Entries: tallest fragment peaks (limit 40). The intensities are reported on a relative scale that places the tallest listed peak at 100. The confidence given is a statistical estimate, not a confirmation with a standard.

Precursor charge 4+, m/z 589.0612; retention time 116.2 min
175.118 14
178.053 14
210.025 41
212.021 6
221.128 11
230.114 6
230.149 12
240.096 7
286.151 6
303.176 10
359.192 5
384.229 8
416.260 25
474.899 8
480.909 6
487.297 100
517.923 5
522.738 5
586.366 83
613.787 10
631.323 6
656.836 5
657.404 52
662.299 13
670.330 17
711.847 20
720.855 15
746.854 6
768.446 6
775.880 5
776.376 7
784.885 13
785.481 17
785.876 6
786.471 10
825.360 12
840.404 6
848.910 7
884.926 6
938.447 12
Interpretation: TKESSEYLKC[+57.0215]LTQQAVALQR (confidence 0.99)
Mass error: +2.1 ppm
Share of listed intensity explained: 73%
Bonds covered: 15 of 19
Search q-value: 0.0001
Explained peaks: 175.118: y_1 | 230.114: internal TQ | 230.149: b_2 | 286.151: y_2-17 | 303.176: y_2 | 359.192: b_3 | 416.260: y_3 | 480.909: b_12(3+) | 487.297: y_4 | 586.366: y_5 | 613.787: b_10(2+) | 657.404: y_6 | 662.299: b_6 | 670.330: b_11(2+) | 711.847: b_12-18(2+) | 720.855: b_12(2+) | 775.880: b_13-18(2+) | 776.376: b_13-17(2+) | 784.885: b_13(2+) | 825.360: b_7 | 840.404: b_14-17(2+) | 848.910: b_14(2+) | 938.447: b_8

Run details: Organisms in this study: Homo sapiens and Mus musculus. Cleaved with trypsin. The mass spectrometer was Q Exactive.